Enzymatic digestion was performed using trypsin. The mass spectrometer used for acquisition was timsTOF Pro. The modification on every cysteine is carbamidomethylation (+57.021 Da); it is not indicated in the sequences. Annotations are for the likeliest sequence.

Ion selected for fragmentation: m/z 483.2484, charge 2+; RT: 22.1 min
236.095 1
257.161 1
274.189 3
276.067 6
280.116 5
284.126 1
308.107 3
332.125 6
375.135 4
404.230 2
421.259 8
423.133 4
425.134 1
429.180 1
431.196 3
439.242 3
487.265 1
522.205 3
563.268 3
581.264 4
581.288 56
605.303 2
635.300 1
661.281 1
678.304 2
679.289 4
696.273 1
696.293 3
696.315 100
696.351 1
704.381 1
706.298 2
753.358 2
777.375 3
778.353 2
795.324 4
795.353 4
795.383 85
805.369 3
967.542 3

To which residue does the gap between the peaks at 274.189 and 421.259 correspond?
The two peaks differ by 147.070; this matches phenylalanine (F), residue mass 147.068.

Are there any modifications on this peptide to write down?
No modifications to list.

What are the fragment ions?
mz,ion
274.189,y2 +VR
421.259,y3 +F
581.288,y4 +C
696.315,y5 +D
795.383,y6 +V
257.161,y2-NH3
404.230,y3-NH3
678.304,y5-H2O
679.289,y5-NH3
777.375,y6-H2O
778.353,y6-NH3
276.067,int(DC)
308.107,int(CF)
375.135,int(VDC)
423.133,int(DCF)
522.205,int(VDCF)

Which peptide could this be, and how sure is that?
GIVDCFVR - 99%

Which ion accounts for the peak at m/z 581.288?
That's y4 at m/z 581.288, in other words the last 4 residues (CFVR), charge 1+.

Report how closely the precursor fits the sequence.
Using the theoretical m/z of 483.2473, one obtains an error of +2.3 ppm.

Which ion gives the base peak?
Peak at m/z 696.315, assigned y5: the last 5 residues (DCFVR), charge 1+.